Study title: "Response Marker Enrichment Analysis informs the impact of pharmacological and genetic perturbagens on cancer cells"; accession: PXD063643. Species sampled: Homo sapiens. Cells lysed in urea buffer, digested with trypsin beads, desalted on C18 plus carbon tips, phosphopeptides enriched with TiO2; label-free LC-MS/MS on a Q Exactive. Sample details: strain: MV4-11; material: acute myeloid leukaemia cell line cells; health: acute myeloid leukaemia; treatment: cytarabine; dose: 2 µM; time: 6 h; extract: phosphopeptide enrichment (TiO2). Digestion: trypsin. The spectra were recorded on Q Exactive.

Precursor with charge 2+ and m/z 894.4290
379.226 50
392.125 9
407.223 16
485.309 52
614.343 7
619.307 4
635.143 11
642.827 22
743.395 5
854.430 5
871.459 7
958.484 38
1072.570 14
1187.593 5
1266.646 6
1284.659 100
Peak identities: b3 392.125 | b4-H3PO4 407.223 | y4 485.309 | y5 614.343 | b6-H3PO4 619.307 | y6 743.395 | y7-NH3 854.430 | y7 871.459 | y8 958.484 | y11-NH3 1266.646
Candidate sequences: {"[-17.0265]-QIS[+79.9663]LPDLSQEEPQLK": 0.99}
Theoretical neutral mass: 1786.8390 Da
Share of listed intensity explained: 42%
Cleavages seen: 6 of 14
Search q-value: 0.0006
From protein: Mitochondrial fission regulator 1 (MTFR1, Q15390)
Taxon: Homo sapiens
Precursor neutral mass: 1786.843 Da
Residues the ladder does not order: Q1-S3, L4-L7, P12-K15